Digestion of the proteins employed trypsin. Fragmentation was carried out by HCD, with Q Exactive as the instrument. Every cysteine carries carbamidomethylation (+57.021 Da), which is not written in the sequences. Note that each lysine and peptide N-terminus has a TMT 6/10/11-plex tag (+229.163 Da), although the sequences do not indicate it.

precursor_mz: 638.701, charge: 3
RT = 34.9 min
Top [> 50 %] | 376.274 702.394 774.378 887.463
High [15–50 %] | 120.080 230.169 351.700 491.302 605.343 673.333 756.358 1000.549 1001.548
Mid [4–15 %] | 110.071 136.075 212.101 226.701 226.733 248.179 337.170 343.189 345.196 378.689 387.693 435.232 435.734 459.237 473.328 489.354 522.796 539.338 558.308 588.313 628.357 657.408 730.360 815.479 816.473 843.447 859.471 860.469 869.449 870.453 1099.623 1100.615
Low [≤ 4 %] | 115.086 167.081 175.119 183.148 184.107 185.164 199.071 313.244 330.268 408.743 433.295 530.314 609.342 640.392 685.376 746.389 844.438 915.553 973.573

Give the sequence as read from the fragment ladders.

The precursor is at m/z 638.701, its charge is 3+, and its neutral mass is 1913.081 Da.

Beginning at water plus a proton (19.018), read the y ions from the C-terminus:
y1 376.274: +357.256 = K(+229.16)
y2 491.302: +115.028 = D
y3 605.343: +114.041 = N
y4 702.394: +97.051 = P
y5 815.479: +113.085 = L/I
Beyond the last y ion, up to the whole peptide (MH+): 1098.61 = residues left unassigned

Here is the b series, read from the N-terminus and starting from a proton (1.007):
b1 345.196: +344.189 = D with the terminal +229.16
b2 459.237: +114.041 = N
b3 558.308: +99.071 = V
b4 673.333: +115.025 = D
b5 774.378: +101.045 = T
b6 887.463: +113.085 = L/I
b7 1000.549: +113.086 = L/I
b8 1099.623: +99.074 = V

The peptide in the match is DNVDTLIVIPNDK, at 1913.088 Da by calculation. Caveat: nothing in these steps tells L from I.

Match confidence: very high, 99%
Annotation: 184.107 (int PN-CO) | 212.101 (int PN) | 230.169 (whole tag) | 343.189 (y4-NH3^2) | 345.196 (b1) | 351.700 (y4^2) | 376.274 (y1) | 459.237 (b2) | 491.302 (y2) | 530.314 (a3) | 558.308 (b3) | 588.313 (y3-NH3) | 605.343 (y3) | 673.333 (b4) | 685.376 (y4-NH3) | 702.394 (y4) | 746.389 (a5) | 774.378 (b5) | 815.479 (y5) | 816.473 (y5+i) | 859.471 (a6) | 869.449 (b6-H2O) | 887.463 (b6) | 1000.549 (b7) | 1099.623 (b8)